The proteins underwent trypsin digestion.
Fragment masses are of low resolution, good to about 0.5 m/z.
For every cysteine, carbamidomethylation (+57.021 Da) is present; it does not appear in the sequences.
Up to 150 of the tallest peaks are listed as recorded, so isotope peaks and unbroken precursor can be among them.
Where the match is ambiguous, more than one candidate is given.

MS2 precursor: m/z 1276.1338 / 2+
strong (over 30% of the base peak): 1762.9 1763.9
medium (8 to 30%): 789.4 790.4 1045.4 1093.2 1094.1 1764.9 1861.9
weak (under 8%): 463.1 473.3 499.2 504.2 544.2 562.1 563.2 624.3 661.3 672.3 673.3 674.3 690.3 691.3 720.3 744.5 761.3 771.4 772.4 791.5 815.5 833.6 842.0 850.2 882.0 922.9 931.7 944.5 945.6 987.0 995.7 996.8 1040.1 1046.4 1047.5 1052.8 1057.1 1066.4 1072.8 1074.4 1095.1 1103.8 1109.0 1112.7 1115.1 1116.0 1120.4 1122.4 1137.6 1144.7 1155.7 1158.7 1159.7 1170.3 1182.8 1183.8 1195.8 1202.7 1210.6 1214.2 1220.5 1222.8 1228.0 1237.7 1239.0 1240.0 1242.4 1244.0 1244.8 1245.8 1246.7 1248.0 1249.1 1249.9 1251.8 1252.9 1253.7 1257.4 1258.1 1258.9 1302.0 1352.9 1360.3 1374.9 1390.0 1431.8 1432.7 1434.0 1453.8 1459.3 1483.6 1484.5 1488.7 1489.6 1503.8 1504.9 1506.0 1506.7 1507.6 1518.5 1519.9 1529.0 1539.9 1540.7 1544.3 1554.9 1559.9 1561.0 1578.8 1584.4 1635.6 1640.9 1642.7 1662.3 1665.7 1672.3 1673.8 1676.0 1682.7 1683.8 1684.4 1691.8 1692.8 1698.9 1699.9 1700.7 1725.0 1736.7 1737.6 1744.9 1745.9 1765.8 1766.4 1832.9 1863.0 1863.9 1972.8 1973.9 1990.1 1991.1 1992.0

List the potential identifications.
- DAFEVQVPSM[+15.9949]GESITEGTIANVLK - 99%

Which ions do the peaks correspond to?
y4 (473.3), y8 (815.5), y9 (944.5), y10 (1045.4), y11 (1158.7), y12 (1245.8), y14 (1431.8), y16^2+ (833.6), y17 (1762.9), y17^2+ (882.0), y18 (1861.9), y19 (1990.1), b5 (562.1), b6 (690.3), b7 (789.4), b10 (1120.4), b14 (1506.7), y17-H2O (1744.9), b7-H2O (771.4), b7-NH3 (772.4), b5 13C (563.2), b6 13C (691.3), b7 13C (790.4), y9 13C (945.6), y10 13C (1046.4), y11 13C (1159.7), y12 13C (1246.7), y14 13C (1432.7), b14 13C (1507.6), y17 13C (1763.9), y18 13C (1863.0), y19 13C (1991.1)

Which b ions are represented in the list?
b5, b6, b7, b10 and b14.